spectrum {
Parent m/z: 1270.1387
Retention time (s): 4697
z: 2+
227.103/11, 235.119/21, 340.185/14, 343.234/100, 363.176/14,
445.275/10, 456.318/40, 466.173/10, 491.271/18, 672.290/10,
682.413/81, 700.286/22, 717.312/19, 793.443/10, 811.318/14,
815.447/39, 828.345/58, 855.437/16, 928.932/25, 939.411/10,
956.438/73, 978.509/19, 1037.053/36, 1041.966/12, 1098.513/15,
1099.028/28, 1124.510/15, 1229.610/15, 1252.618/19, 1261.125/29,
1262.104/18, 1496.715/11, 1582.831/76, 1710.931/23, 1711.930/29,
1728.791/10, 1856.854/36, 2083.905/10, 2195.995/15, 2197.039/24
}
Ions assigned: 343.234 y3 +PVK, 456.318 y4 +L, 682.413 y6 +PE, 1711.930 y15, 466.173 b4, 700.286 b6 +PH, 828.345 b7 +Q, 956.438 b8 +K, 1124.510 b10 +PA, 1496.715 b13 +QLM, 1728.791 b15 +TM, 2083.905 b18 +EPE, 2197.039 b19 +L, 1099.028 b19++, 793.443 y7-H2O, 811.318 b7-NH3, 939.411 b8-NH3, 672.290 a6, 1261.125 parent-H2O++, 227.103 int. EP, 235.119 int. PH, 340.185 int. PEL, 363.176 int. PHQ, 491.271 int. PHQK
Candidate: YGMNPHQKPAQLMTMEPELPVK [probable, 90%]
Calculated mass: 2538.2433 Da
Cleavages seen: 10 of 21
Protein: Bifunctional purine biosynthesis protein ATIC (NEMVEDRAFT_v1g170139, A7SFU6)
Protein positions: 211-232
Order not shown by the fragments: Y1-N4, P5-H6, P9-A10, Q11-M13, T14-M15, P17-E18, P20-K22

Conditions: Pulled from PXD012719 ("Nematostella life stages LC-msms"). The sample was sourced from Nematostella vectensis. Proteins were digested with trypsin. Acquisition details: instrument Q Exactive, fragmentation HCD.